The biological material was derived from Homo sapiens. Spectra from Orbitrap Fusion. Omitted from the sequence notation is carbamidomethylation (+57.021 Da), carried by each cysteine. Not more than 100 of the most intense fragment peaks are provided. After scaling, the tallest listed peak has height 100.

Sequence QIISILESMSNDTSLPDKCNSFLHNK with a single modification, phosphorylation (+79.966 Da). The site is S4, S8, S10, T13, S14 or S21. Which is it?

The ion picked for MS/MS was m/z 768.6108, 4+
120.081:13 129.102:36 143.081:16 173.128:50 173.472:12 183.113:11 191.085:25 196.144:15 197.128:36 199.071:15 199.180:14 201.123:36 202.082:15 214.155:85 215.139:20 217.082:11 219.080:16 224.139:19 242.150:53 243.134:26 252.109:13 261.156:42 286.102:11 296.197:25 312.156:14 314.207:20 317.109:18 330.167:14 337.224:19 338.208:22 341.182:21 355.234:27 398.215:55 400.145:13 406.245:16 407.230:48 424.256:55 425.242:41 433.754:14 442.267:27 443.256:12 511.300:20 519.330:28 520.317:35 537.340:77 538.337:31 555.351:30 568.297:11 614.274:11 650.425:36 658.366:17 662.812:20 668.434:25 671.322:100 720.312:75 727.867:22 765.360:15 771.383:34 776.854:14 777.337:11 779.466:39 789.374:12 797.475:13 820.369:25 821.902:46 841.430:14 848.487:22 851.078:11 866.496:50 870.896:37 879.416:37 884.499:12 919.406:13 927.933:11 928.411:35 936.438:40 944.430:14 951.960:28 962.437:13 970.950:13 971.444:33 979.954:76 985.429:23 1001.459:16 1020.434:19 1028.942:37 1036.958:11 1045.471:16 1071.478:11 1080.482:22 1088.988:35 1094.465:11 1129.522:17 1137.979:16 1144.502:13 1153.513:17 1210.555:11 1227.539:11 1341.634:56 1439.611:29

S21, not S14, is consistent with y11^2 at 720.312, y12^2 at 776.854 and y11 at 1439.611. S21 fits y11^2 at 720.312, y13^2 at 820.369 and y11 at 1439.611; the alternative, T13, fails to. Ion evidence (y11^2 at 720.312, y14^2 at 870.896 and y15^2 at 928.411) fits S21, not S10. S21 is the site: QIISILESMSNDTSLPDKCNS[+79.9663]FLHNK.

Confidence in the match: 99%
Peak assignments: 671.322 is y11-98^2, 214.155 is a2, 537.340 is b5-18, 979.954 is y17-98^2, 720.312 is y11^2, 1341.634 is y11-98, 398.215 is y3, 424.256 is b4-18, 242.150 is b2, 866.496 is b8-18, 173.128 is int IS-28, 821.902 is y14-98^2, 261.156 is y2, 425.242 is b4-17, 936.438 is y16-98^2, 779.466 is b7-18, 1028.942 is y17^2, 879.416 is y15-98^2, 870.896 is y14^2, 650.425 is b6-18, 129.102 is y1-18, 201.123 is int IS, 928.411 is y15^2, 1088.988 is y19-98^2, 771.383 is y13-98^2, 538.337 is b5-18 isotope, 555.351 is b5, 1439.611 is y11, 442.267 is b4, 355.234 is b3, 243.134 is int LE, 191.085 is int SM-28, 820.369 is y13^2, 668.434 is b6, 296.197 is int IIS-18, 985.429 is y16^2, 338.208 is b3-17, 727.867 is y12-98^2, 341.182 is int PDK, 215.139 is int LE-28, 314.207 is int IIS, 511.300 is y4, 337.224 is b3-18, 224.139 is b2-18, 1020.434 is y17-17^2, 317.109 is int SND, 658.366 is y5, 1153.513 is y20-98^2, 1045.471 is y18-98^2, 1137.979 is y19^2, 1001.459 is y8-98, 219.080 is int SM, 202.082 is int SN, 199.071 is int ES-18, 776.854 is y12^2, 312.156 is int LES-18, 841.430 is y7-98, 330.167 is int LES, 252.109 is int HN, 797.475 is b7, 919.406 is y15-18^2, 120.081 is immonium F, 443.256 is int SILE, 183.113 is int IS-18, 614.274 is y9^2, 1227.539 is y9, 1094.465 is y18^2, 217.082 is int ES